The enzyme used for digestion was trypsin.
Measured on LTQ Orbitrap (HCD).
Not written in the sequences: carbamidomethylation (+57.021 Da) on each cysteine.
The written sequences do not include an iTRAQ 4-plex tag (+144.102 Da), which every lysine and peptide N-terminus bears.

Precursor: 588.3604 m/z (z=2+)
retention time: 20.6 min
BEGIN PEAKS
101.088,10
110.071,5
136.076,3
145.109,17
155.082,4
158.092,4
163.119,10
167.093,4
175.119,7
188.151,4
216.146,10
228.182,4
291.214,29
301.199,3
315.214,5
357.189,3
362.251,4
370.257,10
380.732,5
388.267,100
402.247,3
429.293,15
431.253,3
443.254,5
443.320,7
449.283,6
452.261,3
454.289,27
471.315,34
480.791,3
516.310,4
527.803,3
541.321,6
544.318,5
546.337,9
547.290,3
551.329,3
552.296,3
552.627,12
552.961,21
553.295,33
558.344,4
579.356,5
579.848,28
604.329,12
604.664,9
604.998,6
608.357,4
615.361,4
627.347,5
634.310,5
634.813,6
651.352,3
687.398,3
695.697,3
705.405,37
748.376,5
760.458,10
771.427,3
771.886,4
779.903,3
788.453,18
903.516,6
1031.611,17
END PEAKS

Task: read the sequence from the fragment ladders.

The precursor, m/z 588.3604 with charge state 2+, has neutral mass 1174.706 Da.

From the C-terminus, the y series, with water plus one proton (19.018) as its origin:
y1 291.214: +272.196 = K(+144.10)
y2 388.267: +97.053 = P
y3 551.329: +163.062 = Y
y4 608.357: +57.028 = G
y5 705.405: +97.048 = P
The whole peptide (MH+) lies 470.31 above the last y ion, matching a gap (residues unknown)

b series, read from the N-terminus, starting from a proton (1.007):
b1 216.146: +215.139 = A with the terminal +144.10
b2 315.214: +99.068 = V
b3 471.315: +156.101 = R
b 788.453: +317.138 = maybe M + W; order not shown
(MH+ - H2O) less the final b ion: 369.25 = maybe K(+144.10) + P; order not shown

Matched to AVRPGYPK, 1174.707 Da calc.

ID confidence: secure
Annotation: 136.076 imm Y, 145.109 cleaved tag, 155.082 int(PG), 188.151 a1, 216.146 b1, 291.214 y1, 315.214 b2, 370.257 y2-H2O, 388.267 y2, 431.253 y6++, 443.254 b7++, 443.320 a3, 454.289 b3-NH3, 471.315 b3, 480.791 y7++, 551.329 y3, 579.356 parent-H2O++, 579.848 parent-NH3++, 608.357 y4, 705.405 y5, 760.458 a6, 771.427 b6-NH3, 788.453 b6